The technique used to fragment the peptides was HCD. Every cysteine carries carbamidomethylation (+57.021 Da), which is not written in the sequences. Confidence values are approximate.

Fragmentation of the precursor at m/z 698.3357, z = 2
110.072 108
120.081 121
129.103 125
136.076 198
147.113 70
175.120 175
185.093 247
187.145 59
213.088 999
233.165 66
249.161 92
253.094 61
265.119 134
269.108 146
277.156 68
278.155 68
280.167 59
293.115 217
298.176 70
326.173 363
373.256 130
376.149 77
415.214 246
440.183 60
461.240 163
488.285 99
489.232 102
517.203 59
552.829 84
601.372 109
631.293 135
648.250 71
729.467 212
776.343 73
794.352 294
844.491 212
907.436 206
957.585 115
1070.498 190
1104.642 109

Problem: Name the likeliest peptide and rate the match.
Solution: PDIYIYTDHMK (0.99)

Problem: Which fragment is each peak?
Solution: H immonium (110.07); y1-H2O (129.10); Y immonium (136.08); y1 (147.11); a2 (185.09); b2 (213.09); IY-CO internal (249.16); DH internal (253.09); YT internal (265.12); HM internal (269.11); IY internal (277.16); y2 (278.16); a3 (298.18); b3 (326.17); y3 (415.21); a4 (461.24); b4 (489.23); YTDH internal (517.20); y5 (631.29); y6-H2O (776.34); y6 (794.35); y7 (907.44); y8 (1070.50)

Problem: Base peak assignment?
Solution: At m/z 213.088: b2, corresponding to the first 2 residues (PD), charge 1+.

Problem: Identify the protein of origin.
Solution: RNA 3'-terminal phosphate cyclase-like protein (RCL1, Q9Y2P8), residues 221 to 231.

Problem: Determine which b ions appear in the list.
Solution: b2, b3 and b4.

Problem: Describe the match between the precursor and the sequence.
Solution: Expected m/z 698.3343; deviation +2.0 ppm.